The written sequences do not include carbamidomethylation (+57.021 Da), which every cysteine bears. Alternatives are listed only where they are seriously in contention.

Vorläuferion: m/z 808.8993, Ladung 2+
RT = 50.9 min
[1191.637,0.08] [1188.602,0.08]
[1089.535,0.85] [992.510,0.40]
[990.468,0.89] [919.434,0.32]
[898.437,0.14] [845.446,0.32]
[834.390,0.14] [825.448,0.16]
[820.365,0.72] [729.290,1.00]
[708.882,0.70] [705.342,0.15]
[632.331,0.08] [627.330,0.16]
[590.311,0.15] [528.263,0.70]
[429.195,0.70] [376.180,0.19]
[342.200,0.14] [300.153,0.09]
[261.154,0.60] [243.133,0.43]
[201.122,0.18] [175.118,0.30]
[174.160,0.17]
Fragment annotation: 261.154 [y(2)]; 376.180 [y(3)]; 590.311 [y(5)]; 705.342 [y(6)]; 820.365 [y(7)]; 919.434 [y(8)]; 990.468 [y(9)]; 1089.535 [y(10)]; 1188.602 [y(11)]; 300.153 [b(3)]; 429.195 [b(4)]; 528.263 [b(5)]; 627.330 [b(6)]; 243.133 [int(LE)]; 342.200 [int(LEV)]
Likeliest peptide: ADLEVVAVN[Deamidated]DLTDNK
ID confidence: firm, 99%
Neutral mass: 1615.784 Da

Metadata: The protein sample was treated with trypsin for digestion. Note that the instrument was Q Exactive.